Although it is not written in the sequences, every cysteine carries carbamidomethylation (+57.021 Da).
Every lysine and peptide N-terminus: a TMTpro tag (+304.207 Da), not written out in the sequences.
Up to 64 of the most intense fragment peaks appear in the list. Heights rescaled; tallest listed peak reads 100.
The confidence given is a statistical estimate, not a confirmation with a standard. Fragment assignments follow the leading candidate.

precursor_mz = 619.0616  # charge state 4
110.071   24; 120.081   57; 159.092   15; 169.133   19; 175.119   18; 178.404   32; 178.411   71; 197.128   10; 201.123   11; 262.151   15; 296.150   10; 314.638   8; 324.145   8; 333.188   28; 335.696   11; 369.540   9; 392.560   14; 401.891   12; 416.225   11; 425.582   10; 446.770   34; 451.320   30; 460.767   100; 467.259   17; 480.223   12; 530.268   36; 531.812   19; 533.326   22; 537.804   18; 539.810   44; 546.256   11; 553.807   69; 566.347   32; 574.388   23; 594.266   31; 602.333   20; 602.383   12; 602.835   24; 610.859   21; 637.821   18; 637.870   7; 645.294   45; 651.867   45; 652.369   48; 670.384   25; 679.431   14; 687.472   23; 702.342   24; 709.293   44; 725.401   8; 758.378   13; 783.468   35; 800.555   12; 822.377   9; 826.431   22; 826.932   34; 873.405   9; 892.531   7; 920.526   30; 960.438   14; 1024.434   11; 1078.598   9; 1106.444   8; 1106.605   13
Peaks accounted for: 110.071 imm H, 120.081 imm F, 159.092 imm W, 169.133 PV-28 internal, 175.119 y1, 197.128 PV internal, 262.151 y2, 296.150 HW-28 internal, 324.145 HW internal, 333.188 y3, 335.696 b3^2, 369.540 b6^3, 401.891 b7^3, 416.225 y4-64, 460.767 b5^2, 480.223 y4, 530.268 y5-64, 533.326 b2, 546.256 PVFSD internal, 553.807 b6^2, 594.266 y5, 602.333 b7^2, 602.835 b7^2 isotope, 645.294 y6-64, 651.867 b8^2, 652.369 b3-18, 670.384 b3, 709.293 y6, 725.401 b9^2, 758.378 y7-64, 783.468 b4, 822.377 y7, 826.431 b11^2, 826.932 b11^2 isotope, 873.405 y8-64, 892.531 a5, 920.526 b5, 960.438 y9-64, 1024.434 y9, 1106.605 b6
Peptide matches:
- LDHLHWPVFSDLDNM[Oxidation]ASR | near certain, 99%
Theoretical neutral mass: 2472.2181 Da
Intensity explained: 66%
Backbone bonds with an ion: 15 of 17
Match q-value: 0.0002
Protein match: Eukaryotic elongation factor 2 kinase (EEF2K, O00418)
Location: 407-424
Organism: Homo sapiens
Precursor neutral mass: 2472.217 Da
Residues whose order the peaks leave open: L1-D2, S10-D11

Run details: Species of origin: Homo sapiens. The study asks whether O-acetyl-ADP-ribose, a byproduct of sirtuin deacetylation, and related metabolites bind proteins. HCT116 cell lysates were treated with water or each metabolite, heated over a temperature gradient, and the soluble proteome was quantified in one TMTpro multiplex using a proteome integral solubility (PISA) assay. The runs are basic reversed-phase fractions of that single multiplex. Conditions of this sample: strain: HCT116; material: cell lysate; extract: soluble fraction after 48-58 °C heat gradient; multiplexed treatments: water control, O-acetyl-ADP-ribose, ADP-ribose, nicotinamide, NAD, AMP (1 mM each). Digestion was done with trypsin. Instrument = Orbitrap Fusion Lumos; fragmentation = HCD.